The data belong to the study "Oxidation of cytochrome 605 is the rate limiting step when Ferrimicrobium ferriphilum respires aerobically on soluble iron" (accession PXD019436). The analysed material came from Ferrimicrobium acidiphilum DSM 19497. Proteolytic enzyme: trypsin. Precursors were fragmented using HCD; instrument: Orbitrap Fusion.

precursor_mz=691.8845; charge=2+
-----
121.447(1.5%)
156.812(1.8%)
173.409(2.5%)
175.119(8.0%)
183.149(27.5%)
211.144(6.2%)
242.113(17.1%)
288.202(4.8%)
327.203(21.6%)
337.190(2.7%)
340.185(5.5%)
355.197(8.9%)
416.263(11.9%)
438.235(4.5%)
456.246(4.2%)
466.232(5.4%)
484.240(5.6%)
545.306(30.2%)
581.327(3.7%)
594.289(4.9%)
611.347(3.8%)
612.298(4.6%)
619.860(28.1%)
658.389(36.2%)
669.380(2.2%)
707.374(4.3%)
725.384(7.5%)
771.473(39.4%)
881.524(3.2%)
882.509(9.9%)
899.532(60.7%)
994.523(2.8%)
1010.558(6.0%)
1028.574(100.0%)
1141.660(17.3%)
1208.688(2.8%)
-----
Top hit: SGPIEQLIEQLR [99%]
Calculated mass: 1381.7565 Da | Precursor mass error: -1.5 ppm | Bonds covered: 10 of 11 | From protein: N-acetylglucosaminyl-diphospho-decaprenol L-rhamnosyltransferase (wbbL2, A0A0D8FXV2) | Organism: Ferrimicrobium acidiphilum | Observed mass: 1381.754 Da
Explained peaks: y1 = 175.119 | int. PI-28 = 183.149 | int. PI = 211.144 | b3 = 242.113 | y2 = 288.202 | a4 = 327.203 | b4-18 = 337.190 | int. PIE = 340.185 | b4 = 355.197 | y3 = 416.263 | a5 = 456.246 | b5-18 = 466.232 | b5 = 484.240 | y4 = 545.306 | int. PIEQL = 581.327 | b6-18 = 594.289 | y10-17^2+ = 611.347 | b6 = 612.298 | y10^2+ = 619.860 | y5 = 658.389 | b7-18 = 707.374 | b7 = 725.384 | y6 = 771.473 | y7-18 = 881.524 | y7-17 = 882.509 | y7 = 899.532 | y8-18 = 1010.558 | y8 = 1028.574 | y9 = 1141.660